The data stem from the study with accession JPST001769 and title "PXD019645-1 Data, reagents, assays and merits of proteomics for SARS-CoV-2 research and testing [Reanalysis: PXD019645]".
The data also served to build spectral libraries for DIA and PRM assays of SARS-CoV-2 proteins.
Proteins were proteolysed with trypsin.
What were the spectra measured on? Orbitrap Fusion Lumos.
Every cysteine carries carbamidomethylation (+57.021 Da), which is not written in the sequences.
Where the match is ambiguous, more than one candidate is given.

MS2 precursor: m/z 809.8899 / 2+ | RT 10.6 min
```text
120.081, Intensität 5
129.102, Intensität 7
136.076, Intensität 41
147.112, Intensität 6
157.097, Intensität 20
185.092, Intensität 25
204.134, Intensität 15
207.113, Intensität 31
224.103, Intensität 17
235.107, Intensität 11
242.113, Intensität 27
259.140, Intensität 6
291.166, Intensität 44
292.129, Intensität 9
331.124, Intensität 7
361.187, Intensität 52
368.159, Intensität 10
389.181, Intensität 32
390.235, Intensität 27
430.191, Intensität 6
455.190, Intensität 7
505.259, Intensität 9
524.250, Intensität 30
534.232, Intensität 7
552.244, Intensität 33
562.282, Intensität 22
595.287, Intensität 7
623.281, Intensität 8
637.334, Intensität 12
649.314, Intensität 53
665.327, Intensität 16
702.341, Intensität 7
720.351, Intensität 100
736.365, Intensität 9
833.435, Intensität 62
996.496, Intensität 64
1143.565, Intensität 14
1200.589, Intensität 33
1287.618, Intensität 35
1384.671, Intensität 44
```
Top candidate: YAPSGFYIASGDVSGK
Probability: 99%
Could also be: none
Modifications: none | Formula: C74H107N17O24 | Calculated monoisotopic mass: 1617.7675 Da | Error: -1.4 ppm | Share of listed intensity explained: 87% | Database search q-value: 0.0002 | Order not shown by the fragments: Y1-A2
Ion assignments: 720.351 y8, 996.496 y10, 833.435 y9, 649.314 y7, 291.166 y3, 1384.671 y14, 136.076 immonium Y, 1287.618 y13, 552.244 internal PSGFY, 1200.589 y12, 389.181 internal PSGF, 207.113 a2, 242.113 internal PSG, 390.235 y4, 185.092 internal PS, 562.282 y6, 157.097 internal PS-CO, 224.103 internal PSG-H2O, 665.327 internal PSGFYI, 204.134 y2, 1143.565 y11, 235.107 b2, 368.159 internal GFY, 292.129 internal SGF, 505.259 y5, 623.281 b6, 331.124 internal ASGD, 455.190 internal SGFY, 595.287 a6, 129.102 y1-H2O, 702.341 y8-H2O, 147.112 y1, 120.081 immonium F